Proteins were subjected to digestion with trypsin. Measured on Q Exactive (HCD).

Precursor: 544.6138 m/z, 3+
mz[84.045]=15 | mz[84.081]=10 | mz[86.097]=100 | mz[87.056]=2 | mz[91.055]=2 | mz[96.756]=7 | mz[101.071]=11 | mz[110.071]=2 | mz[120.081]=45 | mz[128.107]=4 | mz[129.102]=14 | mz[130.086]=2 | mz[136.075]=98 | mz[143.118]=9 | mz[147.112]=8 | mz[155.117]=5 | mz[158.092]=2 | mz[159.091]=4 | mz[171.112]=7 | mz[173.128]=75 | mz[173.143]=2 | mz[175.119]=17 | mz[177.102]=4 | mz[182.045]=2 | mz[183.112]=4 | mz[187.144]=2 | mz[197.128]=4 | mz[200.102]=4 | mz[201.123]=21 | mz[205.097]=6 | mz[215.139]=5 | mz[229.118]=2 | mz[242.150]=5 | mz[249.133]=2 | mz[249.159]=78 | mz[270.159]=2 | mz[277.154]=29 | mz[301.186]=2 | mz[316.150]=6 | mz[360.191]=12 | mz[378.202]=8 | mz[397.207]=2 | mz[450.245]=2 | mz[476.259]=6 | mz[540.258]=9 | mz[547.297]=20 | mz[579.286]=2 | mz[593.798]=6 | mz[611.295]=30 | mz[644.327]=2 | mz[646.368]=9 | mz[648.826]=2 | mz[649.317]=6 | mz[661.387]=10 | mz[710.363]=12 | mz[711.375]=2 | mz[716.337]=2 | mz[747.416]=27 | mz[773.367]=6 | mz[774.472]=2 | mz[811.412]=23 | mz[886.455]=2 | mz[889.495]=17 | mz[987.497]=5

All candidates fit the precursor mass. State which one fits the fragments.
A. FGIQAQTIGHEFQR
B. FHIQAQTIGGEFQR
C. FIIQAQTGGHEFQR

Candidate A. Ion types: b and y; matched: 8 for A, 3 for B and 5 for C.

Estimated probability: 99%
Matched peaks:
Imm-E-H2O 84.045
Imm-L/I 86.097
Imm-Q 101.071
Imm-H 110.071
Imm-F 120.081
y(1)-NH3 158.092
y(1) 175.119
a(2) 177.102
b(2) 205.097
y(3) 450.245
y(4) 579.286
y(10)++ 593.798
y(11)-H2O++ 648.826
y(11)-NH3++ 649.317
y(6) 773.367
y(7) 886.455
y(8) 987.497
Likely interfering peptide: YLTVAAM(ox)FR, charge 2, m/z 544.28; its peaks: b(2) 277.154, b(3) 378.202, y(4) 540.258, y(5) 611.295, y(6) 710.363, y(7) 811.412